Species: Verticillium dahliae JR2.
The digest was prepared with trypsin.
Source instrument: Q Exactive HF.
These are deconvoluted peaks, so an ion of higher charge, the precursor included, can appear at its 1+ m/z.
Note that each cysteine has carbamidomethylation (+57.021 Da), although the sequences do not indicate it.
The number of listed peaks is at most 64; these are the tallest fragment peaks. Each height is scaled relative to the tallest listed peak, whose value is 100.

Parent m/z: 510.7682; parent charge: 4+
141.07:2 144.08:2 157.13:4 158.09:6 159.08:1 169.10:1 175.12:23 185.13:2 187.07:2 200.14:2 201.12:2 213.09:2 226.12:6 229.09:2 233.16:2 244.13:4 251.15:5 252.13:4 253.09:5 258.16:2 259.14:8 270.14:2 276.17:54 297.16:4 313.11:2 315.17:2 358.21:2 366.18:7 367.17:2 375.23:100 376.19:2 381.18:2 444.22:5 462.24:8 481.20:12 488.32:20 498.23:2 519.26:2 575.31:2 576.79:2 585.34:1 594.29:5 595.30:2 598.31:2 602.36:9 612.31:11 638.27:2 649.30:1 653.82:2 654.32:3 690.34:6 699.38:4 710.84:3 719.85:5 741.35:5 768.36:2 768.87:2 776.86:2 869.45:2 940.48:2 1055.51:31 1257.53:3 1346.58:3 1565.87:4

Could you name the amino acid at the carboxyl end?
Arginine, R.

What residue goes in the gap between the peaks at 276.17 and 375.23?
Observed difference: 99.06. Matching residue: valine (V). Residue mass: 99.07.

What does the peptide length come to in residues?
Peptide length = 18 residues.

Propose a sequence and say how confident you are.
ADKFIDLHDPATNNLVTR
ID confidence: 99%

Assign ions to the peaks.
y1-NH3 158.09
a2 159.08
int PA 169.10
y1 175.12
b2 187.07
int VT 201.12
int DP 213.09
int NN 229.09
int DK 244.13
int LH 251.15
int PAT-H2O 252.13
int HD 253.09
y2-H2O 258.16
y2-NH3 259.14
int PAT 270.14
y2 276.17
b3-H2O 297.16
b3 315.17
y3-NH3 358.21
int DLH 366.18
y3 375.23
int FID 376.19
b4-H2O 444.22
b4 462.24
int DLHD 481.20
y4 488.32
int PATNN 498.23
b9-H2O++ 519.26
b5 575.31
b10++ 576.79
y5-NH3 585.34
y5 602.36
b11++ 612.31
b12-H2O++ 653.82
b12-NH3++ 654.32
b6 690.34
y6-NH3 699.38
b13-H2O++ 710.84
b13++ 719.85
b14-NH3++ 768.36
b14++ 776.86
b8 940.48
b9 1055.51

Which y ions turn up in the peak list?
y1, y2, y3, y4 and y5.

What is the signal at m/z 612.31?
At m/z 612.31: b11++, corresponding to the first 11 residues (ADKFIDLHDPA), charge 2+.